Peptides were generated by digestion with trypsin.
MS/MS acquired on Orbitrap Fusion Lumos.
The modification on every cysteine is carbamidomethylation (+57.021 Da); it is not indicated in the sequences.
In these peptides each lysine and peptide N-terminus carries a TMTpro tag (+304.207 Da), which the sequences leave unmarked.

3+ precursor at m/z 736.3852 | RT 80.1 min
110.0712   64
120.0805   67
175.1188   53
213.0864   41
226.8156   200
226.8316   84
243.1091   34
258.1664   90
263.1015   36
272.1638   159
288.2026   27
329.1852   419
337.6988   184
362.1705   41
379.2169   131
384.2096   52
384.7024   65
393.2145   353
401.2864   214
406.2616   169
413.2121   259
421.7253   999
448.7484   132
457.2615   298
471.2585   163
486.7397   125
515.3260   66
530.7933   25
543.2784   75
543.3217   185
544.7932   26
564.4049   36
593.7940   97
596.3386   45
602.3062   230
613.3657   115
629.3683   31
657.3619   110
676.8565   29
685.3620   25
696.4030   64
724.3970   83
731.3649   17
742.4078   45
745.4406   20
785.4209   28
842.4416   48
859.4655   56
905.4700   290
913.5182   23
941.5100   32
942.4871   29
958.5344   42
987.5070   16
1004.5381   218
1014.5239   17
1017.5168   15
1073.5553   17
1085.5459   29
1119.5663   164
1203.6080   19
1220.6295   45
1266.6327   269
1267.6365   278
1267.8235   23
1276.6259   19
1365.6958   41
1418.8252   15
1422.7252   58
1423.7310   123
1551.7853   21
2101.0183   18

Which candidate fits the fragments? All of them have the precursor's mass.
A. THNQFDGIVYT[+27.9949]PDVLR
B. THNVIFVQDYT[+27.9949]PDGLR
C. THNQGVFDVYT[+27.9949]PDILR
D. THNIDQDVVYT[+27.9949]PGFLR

Chosen: C (THNQGVFDVYT[+27.9949]PDILR).

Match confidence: 0.90
Ion assignments: 110.0712 is imm(H) | 120.0805 is imm(F) | 175.1188 is y1 | 213.0864 is internal PD | 243.1091 is internal NQ | 263.1015 is internal FD | 272.1638 is b2++ | 288.2026 is y2 | 329.1852 is b3++ | 362.1705 is internal VFD | 384.2096 is b4-H2O++ | 384.7024 is b4-NH3++ | 393.2145 is b4++ | 401.2864 is y3 | 406.2616 is b1 | 413.2121 is b5-NH3++ | 421.7253 is b5++ | 471.2585 is b6++ | 515.3260 is a2 | 543.3217 is b2 | 544.7932 is b7++ | 593.7940 is b8-NH3++ | 596.3386 is y5-NH3 | 602.3062 is b8++ | 613.3657 is y5 | 629.3683 is a3 | 657.3619 is b3 | 724.3970 is y6-H2O | 742.4078 is y6 | 785.4209 is b4 | 842.4416 is b5 | 905.4700 is y7 | 913.5182 is a6 | 941.5100 is b6 | 987.5070 is y8-NH3 | 1004.5381 is y8 | 1119.5663 is y9 | 1203.6080 is b8 | 1266.6327 is y10 | 1267.6365 is y10 iso1 | 1365.6958 is y11 | 1422.7252 is y12